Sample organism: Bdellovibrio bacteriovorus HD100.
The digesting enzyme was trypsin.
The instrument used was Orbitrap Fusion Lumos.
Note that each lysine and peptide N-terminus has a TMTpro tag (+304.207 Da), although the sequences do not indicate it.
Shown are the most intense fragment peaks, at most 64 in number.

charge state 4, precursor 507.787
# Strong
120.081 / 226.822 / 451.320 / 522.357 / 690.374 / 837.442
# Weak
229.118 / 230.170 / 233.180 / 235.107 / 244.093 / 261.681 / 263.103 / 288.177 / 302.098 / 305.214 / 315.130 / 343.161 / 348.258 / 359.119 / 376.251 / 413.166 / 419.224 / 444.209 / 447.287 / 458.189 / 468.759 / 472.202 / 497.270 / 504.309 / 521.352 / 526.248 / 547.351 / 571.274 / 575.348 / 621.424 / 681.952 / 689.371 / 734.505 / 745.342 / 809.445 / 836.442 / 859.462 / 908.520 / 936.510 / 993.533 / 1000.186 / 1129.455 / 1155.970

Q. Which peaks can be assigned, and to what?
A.
* 120.081 = imm(F)
* 229.118 = int. DL
* 235.107 = int. DF-CO
* 244.093 = int. GAD
* 261.681 = y_2 2+
* 263.103 = int. DF
* 302.098 = int. ADD
* 305.214 = intact tag
* 315.130 = int. AGAD
* 343.161 = int. VGAD
* 348.258 = a_1
* 359.119 = int. GADD
* 376.251 = b_1
* 447.287 = b_2
* 451.320 = y_1
* 504.309 = b_3
* 522.357 = y_2
* 547.351 = a_4
* 575.348 = b_4
* 621.424 = y_3
* 690.374 = b_5
* 734.505 = y_4
* 809.445 = a_6
* 837.442 = b_6
* 908.520 = a_7
* 936.510 = b_7
* 993.533 = b_8

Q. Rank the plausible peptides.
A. AAGADFVGADDLVAK [99%]

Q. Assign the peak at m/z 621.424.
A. Peak at m/z 621.424, assigned y_3: the last 3 residues (VAK), charge 1+.